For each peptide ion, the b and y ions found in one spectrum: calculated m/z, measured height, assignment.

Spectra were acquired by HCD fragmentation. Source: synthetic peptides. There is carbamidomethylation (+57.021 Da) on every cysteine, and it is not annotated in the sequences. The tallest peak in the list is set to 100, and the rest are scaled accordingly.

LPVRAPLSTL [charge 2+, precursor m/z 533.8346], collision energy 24
132.102	38	y1+
211.144	9	b2+
233.150	63	y2+
310.213	5	b3+
317.705	7	b6++
320.182	17	y3+
374.247	9	b7++
417.763	14	b8++
466.314	9	b4+
468.287	52	b9++
477.293	100	y9++
530.318	17	y5+
537.351	18	b5+
601.356	5	y6+
634.404	12	b6+
747.488	58	b7+
757.457	11	y7+
834.520	83	b8+
856.525	30	y8+
935.567	47	b9+
953.578	24	y9+

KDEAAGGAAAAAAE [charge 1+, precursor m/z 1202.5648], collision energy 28
219.098	1	y2+
244.129	4	b2+
290.135	1	y3+
361.172	2	y4+
373.172	2	b3+
432.209	1	y5+
444.209	6	b4+
503.246	2	y6+
515.246	21	b5+
572.267	13	b6+
574.283	1	y7+
629.289	15	b7+
631.305	2	y8+
688.326	8	y9+
700.326	53	b8+
759.363	5	y10+
771.363	67	b9+
830.400	3	y11+
842.400	87	b10+
913.437	100	b11+
959.443	2	y12+
984.474	93	b12+
1055.512	74	b13+
1074.470	1	y13+

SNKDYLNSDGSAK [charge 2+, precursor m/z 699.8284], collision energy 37
147.113	36	y1+
202.082	29	b2+
218.150	29	y2+
305.182	20	y3+
330.177	8	b3+
362.203	100	y4+
445.204	47	b4+
477.230	29	y5+
564.262	57	y6+
599.291	22	y11++
608.267	15	b5+
656.312	2	y12++
678.305	80	y7+
721.352	11	b6+
791.389	73	y8+
954.453	82	y9+
1037.453	2	b9+
1069.480	89	y10+
1197.575	16	y11+

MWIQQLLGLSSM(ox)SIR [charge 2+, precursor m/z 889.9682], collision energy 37
175.119	19	y1+
288.203	4	y2+
318.127	100	b2+
375.235	3	y3+
431.211	16	b3+
559.270	4	b4+
609.302	4	y5+
687.328	9	b5+
696.334	18	y6+
809.419	8	y7+
866.440	42	y8+
979.524	29	y9+
1092.608	14	y10+
1220.667	17	y11+
1348.725	12	y12+

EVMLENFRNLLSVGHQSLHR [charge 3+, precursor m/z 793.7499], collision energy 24
175.119	47	y1+
229.118	35	b2+
389.209	30	y6++
417.720	49	y7++
467.254	27	y8++
510.770	38	y9++
512.294	40	y4+
623.816	60	b10++
680.358	25	b11++
680.876	17	y12++
777.411	35	y6+
834.433	94	y7+
870.448	20	b15++
889.482	42	y15++
933.501	22	y8+
934.478	26	b16++
954.003	36	y16++
1010.545	34	y17++
1020.533	60	y9+
1076.066	100	y18++
1103.065	51	b19++
1246.625	21	b10+

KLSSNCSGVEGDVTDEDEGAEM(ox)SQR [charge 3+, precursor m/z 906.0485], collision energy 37
175.119	53	y1+
242.186	10	b2+
303.178	23	y2+
329.218	15	b3+
390.210	54	y3+
530.293	19	b5+
537.245	42	y4+
666.288	47	y5+
667.306	11	b13++
690.324	12	b6+
692.270	7	y12++
737.325	29	y6+
777.356	26	b7+
794.346	100	y7+
834.377	52	b8+
923.389	37	y8+
933.446	73	b9+
1038.416	37	y9+
1062.488	34	b10+
1119.510	12	b11+
1167.458	21	y10+
1234.537	91	b12+
1282.485	17	y11+
1333.605	11	b13+
1383.533	16	y12+

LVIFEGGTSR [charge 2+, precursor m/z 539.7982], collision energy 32
175.119	4	y1+
213.160	100	b2+
262.151	2	y2+
303.646	1	y6++
326.244	13	b3+
363.199	1	y3+
377.180	4	y7++
420.220	6	y4+
433.722	3	y8++
473.312	1	b4+
477.242	55	y5+
483.256	1	y9++
602.355	1	b5+
606.284	62	y6+
753.353	95	y7+
866.437	89	y8+
965.505	6	y9+

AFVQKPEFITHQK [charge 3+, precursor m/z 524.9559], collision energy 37
147.113	8	y1+
206.619	1	y3++
219.113	54	b2+
275.171	17	y2+
313.685	1	y5++
318.181	4	b3+
387.219	2	y6++
412.230	33	y3+
446.240	2	b4+
451.740	1	y7++
500.267	18	y8++
513.278	45	y4+
564.314	21	y9++
626.362	14	y5+
628.343	4	y10++
677.878	6	y11++
751.412	1	y12++
773.430	20	y6+
800.430	2	b7+
902.473	9	y7+
947.499	2	b8+
999.526	100	y8+
1127.621	13	y9+
1255.679	1	y10+

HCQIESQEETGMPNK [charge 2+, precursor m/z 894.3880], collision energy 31
147.113	5	y1+
261.156	17	y2+
298.097	60	b2+
358.208	100	y3+
426.155	11	b3+
489.249	5	y4+
539.240	19	b4+
546.270	13	y5+
647.318	16	y6+
668.282	16	b5+
776.361	6	y7+
1120.494	14	y10+
1141.458	5	b9+
1249.536	15	y11+
1299.527	6	b11+
1362.621	6	y12+
1430.568	18	b12+
1490.679	7	y13+

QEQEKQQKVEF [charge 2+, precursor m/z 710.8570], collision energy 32
166.086	56	y1+
258.108	100	b2+
295.129	34	y2+
514.262	32	b8++
515.210	24	b4+
522.292	62	y4+
563.796	83	b9++
628.318	56	b10++
650.351	26	y5+
771.363	41	b6+
899.422	53	b7+
906.504	38	y7+
1035.547	45	y8+

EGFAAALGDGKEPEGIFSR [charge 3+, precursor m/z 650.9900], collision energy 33
175.119	13	y1+
187.071	21	b2+
262.151	4	y2+
334.140	50	b3+
403.214	8	y7++
405.177	4	b4+
409.219	15	y3+
476.214	3	b5+
522.303	5	y4+
531.783	3	y9++
547.251	2	b6+
560.293	17	y10++
579.325	24	y5+
617.807	8	y11++
646.318	42	y12++
702.859	37	y13++
708.367	8	y6+
738.378	47	y14++
773.897	35	y15++
805.420	100	y7+
809.415	23	y16++
882.949	6	y17++
911.460	6	y18++
934.463	34	y8+
1062.558	4	y9+
1119.579	7	y10+
1234.606	2	y11+
1291.628	9	y12+
1404.712	2	y13+